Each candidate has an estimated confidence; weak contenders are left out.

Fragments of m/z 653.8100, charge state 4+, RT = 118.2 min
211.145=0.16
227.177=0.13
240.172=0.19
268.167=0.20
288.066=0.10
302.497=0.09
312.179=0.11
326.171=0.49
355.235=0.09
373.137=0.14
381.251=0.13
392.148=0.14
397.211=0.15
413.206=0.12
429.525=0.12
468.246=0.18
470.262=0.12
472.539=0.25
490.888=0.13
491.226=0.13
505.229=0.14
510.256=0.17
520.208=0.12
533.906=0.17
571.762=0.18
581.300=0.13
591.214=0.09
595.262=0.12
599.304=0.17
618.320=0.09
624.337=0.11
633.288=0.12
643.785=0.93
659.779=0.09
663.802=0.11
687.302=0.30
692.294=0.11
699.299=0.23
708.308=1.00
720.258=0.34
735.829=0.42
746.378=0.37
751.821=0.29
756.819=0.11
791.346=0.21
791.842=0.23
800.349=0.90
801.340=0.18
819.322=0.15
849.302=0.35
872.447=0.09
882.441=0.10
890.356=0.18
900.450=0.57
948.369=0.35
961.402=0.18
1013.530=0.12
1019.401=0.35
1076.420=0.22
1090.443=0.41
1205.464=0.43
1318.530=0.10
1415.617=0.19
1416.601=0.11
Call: LLQDEFPGIPSPLDAAVEC[Glutathione]HR (confidence 90%)
PTMs: glutathionylation on C19; Calculated mass: 2611.2047 Da; Precursor mass error: +2.4 ppm; Matched intensity: 66%; Bond coverage: 17 of 20; Source protein: Hemopexin (HPX, P02790); Location: 131-151; Taxon: Homo sapiens; Order taken from the database: P7-G8, H20-R21
Peak assignments: 211.145 = int IP, 227.177 = b2, 268.167 = int PGI, 312.179 = y2, 326.171 = int PLD, 355.235 = b3, 373.137 = int QDE, 392.148 = int DEF, 397.211 = int PLDA, 413.206 = int SPLD, 468.246 = int PLDAA, 470.262 = b4, 472.539 = y10^3+, 510.256 = int PSPLD, 520.208 = int QDEF, 533.906 = y12^3+, 581.300 = b5-H2O, 599.304 = b5, 659.779 = y9^2+, 699.299 = y10-H2O^2+, 708.308 = y10^2+, 720.258 = y3, 746.378 = b6, 751.821 = y11^2+, 791.346 = y12-H2O^2+, 791.842 = y12-NH3^2+, 800.349 = y12^2+, 849.302 = y4, 882.441 = b8-H2O, 900.450 = b8, 948.369 = y5, 1013.530 = b9, 1019.401 = y6, 1090.443 = y7, 1205.464 = y8, 1415.617 = y10

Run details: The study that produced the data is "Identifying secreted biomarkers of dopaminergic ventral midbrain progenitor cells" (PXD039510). Derived from Homo sapiens. The sample: method: label-free LC-MS/MS, Q Exactive HF-X. Protease for the digest: trypsin. Ion dissociation was performed by HCD.